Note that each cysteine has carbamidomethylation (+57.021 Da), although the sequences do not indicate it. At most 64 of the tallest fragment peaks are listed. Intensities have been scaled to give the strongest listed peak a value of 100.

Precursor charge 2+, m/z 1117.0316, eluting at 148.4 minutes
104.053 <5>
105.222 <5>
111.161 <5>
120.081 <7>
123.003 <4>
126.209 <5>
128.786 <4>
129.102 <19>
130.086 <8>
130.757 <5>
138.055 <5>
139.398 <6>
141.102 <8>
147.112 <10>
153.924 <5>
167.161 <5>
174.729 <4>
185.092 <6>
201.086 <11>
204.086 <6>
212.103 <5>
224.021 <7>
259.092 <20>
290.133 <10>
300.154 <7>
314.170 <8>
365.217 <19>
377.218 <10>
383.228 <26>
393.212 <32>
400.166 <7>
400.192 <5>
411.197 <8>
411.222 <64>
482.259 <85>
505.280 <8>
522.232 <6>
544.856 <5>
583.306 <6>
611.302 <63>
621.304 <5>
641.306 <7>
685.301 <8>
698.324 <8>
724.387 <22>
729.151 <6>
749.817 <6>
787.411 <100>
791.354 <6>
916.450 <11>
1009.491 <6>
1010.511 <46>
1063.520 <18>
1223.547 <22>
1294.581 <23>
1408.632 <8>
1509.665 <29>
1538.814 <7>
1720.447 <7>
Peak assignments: 147.112 y1+ +K, 377.218 y3+ +MV, 505.280 y4+ +Q, 787.411 y7+ +PAN, 916.450 y8+ +E, 1063.520 y9+ +F, 1223.547 y10+ +C, 1294.581 y11+ +A, 1408.632 y12+ +N, 1509.665 y13+ +T, 411.222 b4+, 482.259 b5+ +A, 611.302 b6+ +E, 724.387 b7+ +I, 1010.511 b10+ +TNA, 129.102 y1-H2O+, 130.086 y1-NH3+, 393.212 b4-H2O+, 383.228 a4+, 583.306 a6+, 201.086 internal-AE, 300.154 internal-VAE, 314.170 internal-AEI, 411.197 internal-PANQ, 641.306 internal-PANQMV, 104.053 Imm-M, 120.081 Imm-F
Best hit: (-17.03)-QLSVAEITNACFEPANQMVK 99%
Modifications: cyclisation to pyroglutamate on the N-terminus; Chemical formula: C96H153N25O32S2; Mass error: -3.1 ppm; Cleavages seen: 13 of 19

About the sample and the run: The sample was prepared from Homo sapiens. Conditions of this sample: method: strong cation exchange fractionation; extract: strong cation exchange peptide fraction; fraction: SCX fraction 2. Precursors were fragmented using HCD.